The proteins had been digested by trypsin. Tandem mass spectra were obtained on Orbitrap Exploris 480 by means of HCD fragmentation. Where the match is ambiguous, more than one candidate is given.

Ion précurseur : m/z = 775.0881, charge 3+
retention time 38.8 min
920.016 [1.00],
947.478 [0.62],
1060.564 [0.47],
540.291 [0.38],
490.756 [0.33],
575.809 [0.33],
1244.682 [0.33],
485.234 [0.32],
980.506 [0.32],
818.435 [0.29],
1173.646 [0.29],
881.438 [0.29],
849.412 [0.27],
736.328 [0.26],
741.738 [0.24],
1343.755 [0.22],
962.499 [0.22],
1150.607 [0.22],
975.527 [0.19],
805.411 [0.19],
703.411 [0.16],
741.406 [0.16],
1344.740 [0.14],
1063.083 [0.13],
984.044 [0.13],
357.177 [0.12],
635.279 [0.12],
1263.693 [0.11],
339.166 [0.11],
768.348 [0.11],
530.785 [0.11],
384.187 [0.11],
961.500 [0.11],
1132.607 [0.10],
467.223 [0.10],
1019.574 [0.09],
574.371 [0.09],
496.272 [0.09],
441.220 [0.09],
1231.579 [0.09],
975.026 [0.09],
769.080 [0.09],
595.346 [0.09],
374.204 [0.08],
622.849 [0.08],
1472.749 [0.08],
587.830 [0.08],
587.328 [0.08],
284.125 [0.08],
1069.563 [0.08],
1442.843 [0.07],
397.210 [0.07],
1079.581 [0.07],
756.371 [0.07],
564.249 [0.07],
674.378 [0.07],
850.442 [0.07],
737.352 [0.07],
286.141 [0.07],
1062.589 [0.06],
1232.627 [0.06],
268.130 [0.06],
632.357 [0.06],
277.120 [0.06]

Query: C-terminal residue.
R = arginine.

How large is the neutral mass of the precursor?
2322.242 Da. Working: subtract the proton mass 1.00728 from the m/z, then multiply by 3.

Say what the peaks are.
574.371 [y5]; 703.411 [y6]; 818.435 [y7]; 947.478 [y8]; 1060.564 [y9]; 530.785 [y9++]; 1173.646 [y10]; 587.328 [y10++]; 1244.682 [y11]; 622.849 [y11++]; 1343.755 [y12]; 1442.843 [y13]; 920.016 [y17++]; 984.044 [y18++]; 1019.574 [y19++]; 1063.083 [y20++]; 741.406 [y21+++]; 286.141 [b3]; 357.177 [b4]; 485.234 [b5]; 768.348 [b8]; 881.438 [b9]; 980.506 [b10]; 1079.581 [b11]; 1150.607 [b12]; 1263.693 [b13]; 975.026 [y18-H2O++]; 975.527 [y18-NH3++]; 268.130 [b3-H2O]; 339.166 [b4-H2O]; 467.223 [b5-H2O]; 962.499 [b10-H2O]; 1132.607 [b12-H2O]; 769.080 [prec-H2O+++]; 284.125 [internal-PGE]; 384.187 [internal-PSAQ]; 397.210 [internal-PGEI]; 595.346 [internal-PGEIVV]; 587.830 [y10++ 13C]; 741.738 [y21+++ 13C]

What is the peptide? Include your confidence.
TPSAQPGEIVVALIEDEATVKR (fairly confident); else PTSAQPGEIVVALIEDEATVKR (doubtful)
Two adjacent residues could be the other way round.